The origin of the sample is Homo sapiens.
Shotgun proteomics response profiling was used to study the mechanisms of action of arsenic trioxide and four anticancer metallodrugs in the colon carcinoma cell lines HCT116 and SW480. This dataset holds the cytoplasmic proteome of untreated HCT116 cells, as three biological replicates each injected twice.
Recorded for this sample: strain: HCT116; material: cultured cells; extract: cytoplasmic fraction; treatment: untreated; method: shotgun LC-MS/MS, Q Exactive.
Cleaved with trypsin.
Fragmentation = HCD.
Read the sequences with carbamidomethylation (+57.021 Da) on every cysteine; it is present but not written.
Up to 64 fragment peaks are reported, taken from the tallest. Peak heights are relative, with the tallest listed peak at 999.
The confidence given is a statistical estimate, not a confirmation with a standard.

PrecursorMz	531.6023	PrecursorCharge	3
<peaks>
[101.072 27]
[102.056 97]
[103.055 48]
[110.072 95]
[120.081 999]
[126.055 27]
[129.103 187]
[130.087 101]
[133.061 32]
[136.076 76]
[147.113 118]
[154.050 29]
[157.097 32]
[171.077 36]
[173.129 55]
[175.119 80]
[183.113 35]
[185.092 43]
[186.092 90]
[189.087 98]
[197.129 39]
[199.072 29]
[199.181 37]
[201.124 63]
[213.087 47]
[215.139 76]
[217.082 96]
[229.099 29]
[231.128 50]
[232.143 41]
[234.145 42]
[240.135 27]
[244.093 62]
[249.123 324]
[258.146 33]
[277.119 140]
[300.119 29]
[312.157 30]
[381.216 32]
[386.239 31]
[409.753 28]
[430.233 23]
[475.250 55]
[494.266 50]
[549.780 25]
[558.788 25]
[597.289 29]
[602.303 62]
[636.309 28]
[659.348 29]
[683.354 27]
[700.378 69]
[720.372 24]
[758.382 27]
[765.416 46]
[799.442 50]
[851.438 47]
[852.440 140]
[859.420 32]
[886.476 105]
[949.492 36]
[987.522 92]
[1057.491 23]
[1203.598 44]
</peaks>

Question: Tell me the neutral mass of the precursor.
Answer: M = (m/z − 1.00728) × 3 = 1591.785 Da.

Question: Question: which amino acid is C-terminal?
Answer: Lysine, K.

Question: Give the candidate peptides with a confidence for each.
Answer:
1) FEISETSVNRGPEK 99%

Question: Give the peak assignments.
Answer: 120.08 (Imm-F) | 249.12 (a(2)) | 129.10 (y(1)-H2O) | 277.12 (b(2)) | 147.11 (y(1)) | 886.48 (y(8)) | 130.09 (y(1)-NH3) | 189.09 (internal TS) | 102.06 (Imm-E) | 217.08 (internal SE) | 987.52 (y(9)) | 700.38 (y(6)) | 201.12 (internal IS) | 602.30 (y(11)²⁺) | 173.13 (internal IS-CO) | 799.44 (y(7)) | 494.27 (y(9)²⁺) | 1203.60 (y(11)) | 171.08 (internal TS-H2O) | 183.11 (internal IS-H2O) | 258.15 (y(2)-H2O) | 199.07 (internal SE-H2O) | 683.35 (y(6)-NH3) | 558.79 (y(10)²⁺) | 549.78 (y(10)-H2O²⁺) | 430.23 (y(4))

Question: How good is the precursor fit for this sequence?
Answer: Calc. m/z 531.6020, error +0.5 ppm.